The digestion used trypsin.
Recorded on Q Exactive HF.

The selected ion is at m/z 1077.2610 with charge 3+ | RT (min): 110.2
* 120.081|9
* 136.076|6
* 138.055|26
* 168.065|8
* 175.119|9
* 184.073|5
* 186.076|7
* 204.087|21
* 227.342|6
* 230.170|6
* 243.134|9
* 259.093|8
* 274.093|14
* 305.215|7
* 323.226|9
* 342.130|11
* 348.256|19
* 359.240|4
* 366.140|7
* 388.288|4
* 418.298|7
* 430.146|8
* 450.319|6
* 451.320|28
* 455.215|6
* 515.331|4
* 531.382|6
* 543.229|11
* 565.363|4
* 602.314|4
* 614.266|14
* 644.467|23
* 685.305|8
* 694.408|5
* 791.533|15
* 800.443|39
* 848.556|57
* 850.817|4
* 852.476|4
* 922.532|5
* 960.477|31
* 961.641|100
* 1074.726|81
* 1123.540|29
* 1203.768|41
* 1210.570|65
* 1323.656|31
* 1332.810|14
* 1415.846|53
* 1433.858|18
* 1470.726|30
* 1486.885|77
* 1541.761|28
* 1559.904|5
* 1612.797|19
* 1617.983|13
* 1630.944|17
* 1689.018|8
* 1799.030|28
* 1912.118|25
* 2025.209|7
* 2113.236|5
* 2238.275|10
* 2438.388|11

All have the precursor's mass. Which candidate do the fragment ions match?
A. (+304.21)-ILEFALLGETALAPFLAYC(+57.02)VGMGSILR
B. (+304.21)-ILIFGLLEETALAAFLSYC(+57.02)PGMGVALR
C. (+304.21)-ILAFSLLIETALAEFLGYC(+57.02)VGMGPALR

B, peptide (+304.21)-ILIFGLLEETALAAFLSYC(+57.02)PGMGVALR.

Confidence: 0.99
Peak identities:
| m/z | ion |
|---|---|
| 175.12 | y1 |
| 359.24 | y3 |
| 515.33 | y5 |
| 800.44 | y8 |
| 960.48 | y9 |
| 1123.54 | y10 |
| 1210.57 | y11 |
| 1323.66 | y12 |
| 1470.73 | y13 |
| 1541.76 | y14 |
| 1612.80 | y15 |
| 418.30 | b1 |
| 531.38 | b2 |
| 644.47 | b3 |
| 791.53 | b4 |
| 848.56 | b5 |
| 961.64 | b6 |
| 1074.73 | b7 |
| 1203.77 | b8 |
| 1332.81 | b9 |
| 1433.86 | b10 |
| 1617.98 | b12 |
| 1689.02 | b13 |
| 1415.85 | b10-H2O |
| 1486.89 | b11-H2O |
| 243.13 | internal LE |
| 259.09 | internal EE |
| 120.08 | Imm-F |
| 136.08 | Imm-Y |
| 305.22 | cleaved tag |